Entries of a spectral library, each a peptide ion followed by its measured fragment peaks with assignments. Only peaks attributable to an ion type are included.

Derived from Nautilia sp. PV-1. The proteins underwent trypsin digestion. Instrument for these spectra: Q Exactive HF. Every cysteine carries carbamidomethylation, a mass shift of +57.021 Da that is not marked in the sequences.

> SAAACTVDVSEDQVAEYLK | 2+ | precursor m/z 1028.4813
159.077 = 396 <b2>;
230.113 = 516 <b3>;
301.150 = 385 <b4>;
423.261 = 167 <y3>;
544.217 = 108 <b6-H2O>;
552.305 = 343 <y4>;
623.337 = 149 <y5>;
1094.539 = 124 <y9>;
1181.571 = 999 <y10>;
1280.628 = 164 <y11>;
1395.664 = 667 <y12>;
1494.722 = 180 <y13>
Estimated probability: 99%

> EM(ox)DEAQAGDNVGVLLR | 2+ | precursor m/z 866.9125
175.119 = 124 <y1>;
200.103 = 35 <internal AQ>;
213.086 = 55 <b2-CH4SO>;
217.082 = 22 <internal DE-CO>;
245.076 = 243 <internal DE>;
259.074 = 195 <b2-H2O>;
263.069 = 18 <internal M(ox)D>;
277.085 = 122 <b2>;
288.202 = 83 <y2>;
316.113 = 220 <internal DEA>;
328.114 = 18 <b3-CH4SO>;
374.100 = 418 <b3-H2O>;
392.111 = 74 <b3>;
401.286 = 264 <y3>;
444.173 = 19 <internal DEAQ>;
463.148 = 25 <internal M(ox)DEA>;
500.356 = 26 <y4>;
503.143 = 296 <b4-H2O>;
521.153 = 82 <b4>;
557.375 = 289 <y5>;
562.312 = 30 <y11-H2O++>;
574.180 = 140 <b5-H2O>;
592.191 = 34 <b5>;
656.443 = 124 <y6>;
702.236 = 71 <b6-H2O>;
720.247 = 20 <b6>;
770.486 = 510 <y7>;
773.276 = 91 <b7-H2O>;
791.281 = 22 <b7>;
885.510 = 206 <y8>;
925.502 = 30 <y9-NH3>;
942.534 = 999 <y9>;
996.542 = 21 <y10-NH3>;
1013.571 = 947 <y10>;
1123.621 = 78 <y11-H2O>;
1124.606 = 222 <y11-NH3>;
1141.629 = 429 <y11>;
1212.667 = 440 <y12>;
1341.699 = 68 <y13>;
1456.728 = 144 <y14>
Estimated probability: 99%